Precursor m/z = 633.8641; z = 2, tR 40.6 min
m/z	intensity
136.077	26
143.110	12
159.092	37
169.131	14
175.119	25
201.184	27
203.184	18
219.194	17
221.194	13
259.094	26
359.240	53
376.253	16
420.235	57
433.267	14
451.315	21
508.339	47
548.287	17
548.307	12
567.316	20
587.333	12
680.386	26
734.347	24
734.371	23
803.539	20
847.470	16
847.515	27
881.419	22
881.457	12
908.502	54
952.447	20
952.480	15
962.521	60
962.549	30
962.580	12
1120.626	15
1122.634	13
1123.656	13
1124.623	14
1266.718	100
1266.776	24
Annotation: 175.119 is y1 +R, 359.240 is y3 +IA, 847.515 is y7, 420.235 is b1 +(+304.21)-D, 567.316 is b2 +F, 680.386 is b3 +L, 908.502 is b5 +LD
Putative IDs: {"(+304.21)-DFLLDIAR": "95%"}
Mods: an iTRAQ 8-plex tag on the N-terminus | Formula: C51[13C]7H95N14[15N]O16 | Calculated monoisotopic mass: 1265.7286 Da | Error: -11.8 ppm | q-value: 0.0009 | Observed mass: 1265.714 Da | Stretches of unproven order: L4-D5, I6-A7

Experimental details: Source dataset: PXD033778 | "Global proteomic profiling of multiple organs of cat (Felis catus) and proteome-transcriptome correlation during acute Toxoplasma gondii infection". Taxonomy: Felis catus. Conditions of this sample: time: 7 days post-infection. Proteins were cut into peptides with trypsin. Which instrument? TripleTOF 5600.